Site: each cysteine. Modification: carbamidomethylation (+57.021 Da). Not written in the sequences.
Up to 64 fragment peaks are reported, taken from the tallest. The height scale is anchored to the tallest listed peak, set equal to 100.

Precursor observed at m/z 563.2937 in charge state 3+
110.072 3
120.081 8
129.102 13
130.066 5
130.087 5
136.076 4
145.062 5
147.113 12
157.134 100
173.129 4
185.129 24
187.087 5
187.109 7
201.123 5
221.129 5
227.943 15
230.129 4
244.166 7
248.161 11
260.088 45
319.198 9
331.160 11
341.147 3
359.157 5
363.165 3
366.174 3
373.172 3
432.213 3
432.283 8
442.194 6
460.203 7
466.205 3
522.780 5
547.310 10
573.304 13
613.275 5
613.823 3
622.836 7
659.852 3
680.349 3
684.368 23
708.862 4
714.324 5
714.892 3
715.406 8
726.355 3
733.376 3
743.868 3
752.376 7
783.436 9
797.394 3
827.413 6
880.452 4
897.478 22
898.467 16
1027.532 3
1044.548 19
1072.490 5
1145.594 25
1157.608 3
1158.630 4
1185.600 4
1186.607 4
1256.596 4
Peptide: AISGDVTFNVHDIATK (confident, 99%)
Modified residues: none; Molecular formula: C74H118N20O25; Precursor mass error: +0.9 ppm; Share of listed intensity explained: 73%; Bonds covered: 14 of 15; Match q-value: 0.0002
Fragment ions: 157.134 a2 | 260.088 int SGD | 1145.594 y10 | 185.129 b2 | 684.368 y6 | 897.478 y8 | 1044.548 y9 | 573.304 y10(2+) | 129.102 y1-H2O | 147.113 y1 | 248.161 y2 | 547.310 y5 | 783.436 y7 | 319.198 y3 | 120.081 immonium F | 432.283 y4 | 244.166 a3 | 752.376 y14(2+) | 622.836 y11(2+) | 130.087 y1-NH3 | 201.123 int IS | 145.062 int SG | 522.780 y9(2+) | 359.157 int SGDV | 1256.596 b12 | 880.452 y8-NH3 | 708.862 y13(2+) | 173.129 int IS-CO | 743.868 y14-NH3(2+) | 110.072 immonium H | 363.165 int TFN | 466.205 int NVHD | 680.349 y12(2+) | 373.172 int ISGD

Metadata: Species in the dataset: Mus musculus and Heterocephalus glaber. Sample details: extract: in-gel tryptic digest. Protease used: trypsin. MS2 spectra: HCD, acquired on Orbitrap Exploris 480.